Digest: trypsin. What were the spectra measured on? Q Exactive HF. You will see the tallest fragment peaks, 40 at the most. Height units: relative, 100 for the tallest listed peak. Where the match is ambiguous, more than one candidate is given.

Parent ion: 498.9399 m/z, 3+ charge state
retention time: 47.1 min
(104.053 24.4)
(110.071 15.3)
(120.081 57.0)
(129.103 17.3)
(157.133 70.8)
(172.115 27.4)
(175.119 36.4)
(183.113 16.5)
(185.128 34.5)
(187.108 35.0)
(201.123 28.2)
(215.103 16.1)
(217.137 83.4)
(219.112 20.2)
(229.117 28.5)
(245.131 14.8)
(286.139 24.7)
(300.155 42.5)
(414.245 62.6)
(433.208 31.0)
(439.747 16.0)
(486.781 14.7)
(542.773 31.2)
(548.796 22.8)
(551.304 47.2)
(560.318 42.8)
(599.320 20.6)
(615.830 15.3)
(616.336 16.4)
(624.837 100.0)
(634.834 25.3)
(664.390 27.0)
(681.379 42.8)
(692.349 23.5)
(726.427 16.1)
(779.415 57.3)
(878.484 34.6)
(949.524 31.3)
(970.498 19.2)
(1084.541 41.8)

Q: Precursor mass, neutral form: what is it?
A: 1493.798 Da [(m/z − 1.00728) × 3].

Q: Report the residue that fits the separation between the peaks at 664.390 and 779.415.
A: With a residue mass of 115.027, aspartate (D) matches the gap of 115.025.

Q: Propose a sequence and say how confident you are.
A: IADVFAVDIHPAAR
Est. probability: 0.99

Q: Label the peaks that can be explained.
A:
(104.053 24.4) ?
(110.071 15.3) imm. H
(120.081 57.0) imm. F
(129.103 17.3) ?
(157.133 70.8) a2
(172.115 27.4) ?
(175.119 36.4) y1
(183.113 16.5) ?
(185.128 34.5) b2
(187.108 35.0) internal DV-CO
(201.123 28.2) internal DI-CO
(215.103 16.1) internal DV
(217.137 83.4) ?
(219.112 20.2) internal FA
(229.117 28.5) internal DI
(245.131 14.8) ?
(286.139 24.7) internal ADV
(300.155 42.5) b3
(414.245 62.6) y4
(433.208 31.0) internal ADVF
(439.747 16.0) y8++
(486.781 14.7) ?
(542.773 31.2) ?
(548.796 22.8) y10++
(551.304 47.2) y5
(560.318 42.8) ?
(599.320 20.6) b6-H2O
(615.830 15.3) ?
(616.336 16.4) ?
(624.837 100.0) ?
(634.834 25.3) ?
(664.390 27.0) y6
(681.379 42.8) ?
(692.349 23.5) ?
(726.427 16.1) ?
(779.415 57.3) y7
(878.484 34.6) y8
(949.524 31.3) y9
(970.498 19.2) ?
(1084.541 41.8) ?

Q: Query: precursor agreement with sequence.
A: Since the calculated m/z is 498.9403, the error works out to -0.8 ppm.